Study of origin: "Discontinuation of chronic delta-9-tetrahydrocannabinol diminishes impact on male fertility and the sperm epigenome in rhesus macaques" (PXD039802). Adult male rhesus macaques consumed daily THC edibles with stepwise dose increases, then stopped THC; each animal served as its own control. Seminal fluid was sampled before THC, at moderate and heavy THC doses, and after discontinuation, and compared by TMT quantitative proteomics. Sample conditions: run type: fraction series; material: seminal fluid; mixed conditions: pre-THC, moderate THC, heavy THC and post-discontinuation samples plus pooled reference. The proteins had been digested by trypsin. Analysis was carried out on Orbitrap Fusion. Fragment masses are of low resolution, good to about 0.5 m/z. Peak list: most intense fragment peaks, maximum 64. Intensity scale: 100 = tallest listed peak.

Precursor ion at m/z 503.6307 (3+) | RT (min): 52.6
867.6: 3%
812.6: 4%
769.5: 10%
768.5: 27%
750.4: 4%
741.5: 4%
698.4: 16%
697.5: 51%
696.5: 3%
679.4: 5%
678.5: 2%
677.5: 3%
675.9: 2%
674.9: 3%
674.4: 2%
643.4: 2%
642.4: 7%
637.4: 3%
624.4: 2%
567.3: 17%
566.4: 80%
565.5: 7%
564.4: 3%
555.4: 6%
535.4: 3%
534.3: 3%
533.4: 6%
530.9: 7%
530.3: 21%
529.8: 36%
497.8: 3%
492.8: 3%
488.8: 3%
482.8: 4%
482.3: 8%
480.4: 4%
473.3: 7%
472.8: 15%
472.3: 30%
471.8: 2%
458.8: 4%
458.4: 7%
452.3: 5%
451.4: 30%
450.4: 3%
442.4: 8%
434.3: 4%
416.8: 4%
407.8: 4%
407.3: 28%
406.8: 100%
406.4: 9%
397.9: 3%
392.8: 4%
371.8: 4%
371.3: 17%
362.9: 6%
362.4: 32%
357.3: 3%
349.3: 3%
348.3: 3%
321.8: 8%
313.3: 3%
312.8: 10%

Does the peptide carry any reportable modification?
Modified: yes (a TMTpro tag on the N-terminus and a TMTpro tag on K8).

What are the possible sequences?
(+304.21)-HISVAMDK(+304.21) (firm)

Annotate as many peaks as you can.
321.8  b_3++
362.4  b_4-H2O++
371.3  b_4++
406.8  b_5++
442.4  b_1+
451.4  y_1+
452.3  y_1+ isotope
472.3  b_6++
529.8  b_7++
555.4  b_2+
566.4  y_2+
567.3  y_2+ isotope
624.4  b_3-H2O+
642.4  b_3+
643.4  b_3+ isotope
679.4  y_3-H2O+
697.5  y_3+
698.4  y_3+ isotope
741.5  b_4+
768.5  y_4+
769.5  y_4+ isotope
812.6  b_5+
867.6  y_5+